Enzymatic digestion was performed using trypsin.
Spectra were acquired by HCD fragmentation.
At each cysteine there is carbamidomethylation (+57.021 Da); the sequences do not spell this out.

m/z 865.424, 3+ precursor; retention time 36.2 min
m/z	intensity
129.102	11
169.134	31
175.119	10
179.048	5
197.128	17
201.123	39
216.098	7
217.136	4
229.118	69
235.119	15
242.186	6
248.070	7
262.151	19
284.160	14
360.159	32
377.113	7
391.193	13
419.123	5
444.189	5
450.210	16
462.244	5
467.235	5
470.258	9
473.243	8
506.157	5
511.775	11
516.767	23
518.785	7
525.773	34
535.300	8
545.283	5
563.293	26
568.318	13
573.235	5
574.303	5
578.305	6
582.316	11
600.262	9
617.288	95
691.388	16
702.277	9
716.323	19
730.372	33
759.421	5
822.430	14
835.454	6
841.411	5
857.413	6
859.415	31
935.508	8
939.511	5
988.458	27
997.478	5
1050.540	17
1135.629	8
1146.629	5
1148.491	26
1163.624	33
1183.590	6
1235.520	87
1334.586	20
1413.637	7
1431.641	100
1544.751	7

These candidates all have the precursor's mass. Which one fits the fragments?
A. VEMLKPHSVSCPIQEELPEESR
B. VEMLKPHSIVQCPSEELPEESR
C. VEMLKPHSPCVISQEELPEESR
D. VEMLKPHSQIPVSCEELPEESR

Choose D, VEMLKPHSQIPVSCEELPEESR.

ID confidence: confident, 99%
Identified fragments:
- y1 +R, 175.119
- y2 +S, 262.151
- y3 +E, 391.193
- y5 +PE, 617.288
- y6 +L, 730.372
- y7 +E, 859.415
- y8 +E, 988.458
- y9 +C, 1148.491
- y10 +S, 1235.520
- y11 +V, 1334.586
- y12 +P, 1431.641
- y12²⁺, 716.323
- b2 +VE, 229.118
- b3 +M, 360.159
- b4 +L, 473.243
- b7 +KPH, 835.454
- b9 +SQ, 1050.540
- b9²⁺, 525.773
- b10 +I, 1163.624
- b10²⁺, 582.316
- y5-NH3, 600.262
- y7-H2O, 841.411
- y12-H2O, 1413.637
- b9-H2O²⁺, 516.767
- a2, 201.123
- a10, 1135.629
- int. PV-CO, 169.134
- int. PV, 197.128
- int. SQ, 216.098
- int. PH, 235.119
- int. LK, 242.186
- int. SC, 248.070
- int. PVS, 284.160
- int. SCE, 377.113
- int. CEE, 419.123
- int. PVSC, 444.189
- int. PHSQ, 450.210
- int. SCEE, 506.157
- int. PHSQI, 563.293
- int. PVSCE, 573.235
- int. PVSCEE, 702.277